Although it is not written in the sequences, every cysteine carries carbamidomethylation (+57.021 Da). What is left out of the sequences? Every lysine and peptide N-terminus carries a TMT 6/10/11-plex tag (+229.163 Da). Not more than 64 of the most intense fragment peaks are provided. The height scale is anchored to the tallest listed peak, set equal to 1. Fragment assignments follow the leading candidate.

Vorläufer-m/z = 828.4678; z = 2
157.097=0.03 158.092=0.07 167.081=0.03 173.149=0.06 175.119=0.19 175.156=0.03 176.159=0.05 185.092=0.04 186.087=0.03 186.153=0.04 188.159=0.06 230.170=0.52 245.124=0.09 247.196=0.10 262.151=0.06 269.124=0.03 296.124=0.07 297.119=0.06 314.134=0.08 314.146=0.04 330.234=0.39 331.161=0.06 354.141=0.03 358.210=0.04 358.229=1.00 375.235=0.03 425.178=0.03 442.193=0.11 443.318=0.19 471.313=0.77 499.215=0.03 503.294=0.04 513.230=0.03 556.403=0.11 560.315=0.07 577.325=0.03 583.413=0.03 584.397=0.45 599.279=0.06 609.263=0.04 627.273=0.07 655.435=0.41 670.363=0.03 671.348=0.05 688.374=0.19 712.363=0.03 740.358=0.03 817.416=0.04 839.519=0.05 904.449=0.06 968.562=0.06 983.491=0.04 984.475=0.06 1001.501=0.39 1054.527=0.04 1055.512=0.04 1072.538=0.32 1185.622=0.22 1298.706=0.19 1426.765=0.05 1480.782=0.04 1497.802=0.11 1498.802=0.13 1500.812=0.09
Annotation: PS-CO internal 157.10 | y1-NH3 158.09 | PS-H2O internal 167.08 | y1 175.12 | PS internal 185.09 | QG internal 186.09 | whole tag 230.17 | y2-NH3 245.12 | y2 262.15 | PSE-H2O internal 296.12 | PSE internal 314.13 | QGGA internal 314.15 | a1 330.23 | y3-NH3 358.21 | b1 358.23 | y3 375.24 | PSEQ internal 442.19 | a2 443.32 | b2 471.31 | PSEQG internal 499.22 | y5 503.29 | a3 556.40 | y6 560.32 | b3 584.40 | b4 655.44 | y7-H2O 670.36 | y7-NH3 671.35 | y7 688.37 | y8 817.42 | b6 839.52 | y9 904.45 | b7 968.56 | y10-H2O 983.49 | y10-NH3 984.48 | y10 1001.50 | y11-H2O 1054.53 | y11-NH3 1055.51 | y11 1072.54 | y12 1185.62 | y13 1298.71
Suggested sequence: QLIAPSEQGGALSR, probability 99%
Mods: only the fixed ones
Molecular formula: C68[13C]4H123N20[15N]O23
Calculated mass: 1654.9205 Da
Mass error: +0.3 ppm
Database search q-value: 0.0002
Protein: AP-3 complex subunit beta (Ap3b2, A0ABK0LE23)
Position in protein: 627-640
Observed mass: 1654.921 Da

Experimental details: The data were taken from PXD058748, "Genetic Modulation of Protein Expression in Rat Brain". Organism of origin: Rattus norvegicus. The protein sample was treated with trypsin for digestion. Instrument: Orbitrap Fusion; fragmentation: HCD.